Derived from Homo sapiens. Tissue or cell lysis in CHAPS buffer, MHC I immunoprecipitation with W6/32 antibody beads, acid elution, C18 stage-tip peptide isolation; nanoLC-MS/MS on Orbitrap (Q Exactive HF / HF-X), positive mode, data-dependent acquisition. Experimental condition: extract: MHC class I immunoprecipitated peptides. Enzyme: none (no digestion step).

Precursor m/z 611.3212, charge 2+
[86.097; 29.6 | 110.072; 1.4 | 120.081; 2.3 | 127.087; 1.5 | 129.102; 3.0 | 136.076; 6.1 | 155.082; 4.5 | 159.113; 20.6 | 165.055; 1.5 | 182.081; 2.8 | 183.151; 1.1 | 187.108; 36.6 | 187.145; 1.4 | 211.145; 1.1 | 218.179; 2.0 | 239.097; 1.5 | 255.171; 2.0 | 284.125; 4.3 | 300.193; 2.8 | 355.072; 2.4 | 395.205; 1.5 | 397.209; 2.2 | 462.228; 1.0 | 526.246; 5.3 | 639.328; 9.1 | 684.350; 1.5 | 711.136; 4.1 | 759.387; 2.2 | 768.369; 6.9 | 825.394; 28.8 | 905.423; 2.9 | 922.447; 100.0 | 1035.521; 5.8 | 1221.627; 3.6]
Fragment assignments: 86.097: immonium L/I; 127.087: int(PG-CO); 136.076: immonium Y; 155.082: int(PG); 159.113: a(2); 182.081: y(1); 183.151: int(LP-CO); 187.108: b(2); 211.145: int(LP); 284.125: int(PGE); 300.193: b(3); 395.205: y(3); 397.209: int(LPGE); 526.246: y(4); 639.328: y(5); 684.350: int(PGELMR); 768.369: y(6); 825.394: y(7); 905.423: y(8)-NH3; 922.447: y(8); 1221.627: precursor
ID: SVLPGELMRGY
Probability correct: 99%
Chemical formula: C54H88N14O16S
Calculated mass: 1220.6223 Da
Precursor mass error: +4.5 ppm
Share of listed intensity explained: 90%
Bond coverage: 8 of 10
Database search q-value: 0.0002
Protein match: Replication factor C subunit 1 (RFC1, P35251)
Taxon: Homo sapiens
Order not fixed by the main ion series: S1-V2, R9-G10